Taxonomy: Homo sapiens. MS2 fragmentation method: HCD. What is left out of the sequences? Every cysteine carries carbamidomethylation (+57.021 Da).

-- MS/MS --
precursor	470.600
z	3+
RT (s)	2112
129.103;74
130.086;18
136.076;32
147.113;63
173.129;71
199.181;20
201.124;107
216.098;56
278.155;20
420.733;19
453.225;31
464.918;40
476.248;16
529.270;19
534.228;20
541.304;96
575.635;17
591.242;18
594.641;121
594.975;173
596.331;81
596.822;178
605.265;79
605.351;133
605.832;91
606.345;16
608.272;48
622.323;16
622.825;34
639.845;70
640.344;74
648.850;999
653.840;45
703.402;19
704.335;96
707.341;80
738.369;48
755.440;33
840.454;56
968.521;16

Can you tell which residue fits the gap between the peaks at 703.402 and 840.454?
With a residue mass of 137.059, histidine (H) matches the gap of 137.052.

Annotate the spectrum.
147.113 y1 +K; 703.402 y6; 840.454 y7 +H; 420.733 y7^2; 968.521 y8 +Q; 541.304 y9^2 +L; 648.850 y11^2 +SQ; 201.124 b2 +IS; 129.103 y1-18; 130.086 y1-17; 476.248 y8-17^2; 596.331 y10-18^2; 596.822 y10-17^2; 639.845 y11-18^2; 640.344 y11-17^2; 173.129 a2; 464.918 precursor-17^3; 216.098 int(SQ)

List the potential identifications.
ISQLQHENSILK (0.90)

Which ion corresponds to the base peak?
You are looking at y11^2 at m/z 648.850, which corresponds to the last 11 residues (SQLQHENSILK), charge 2+.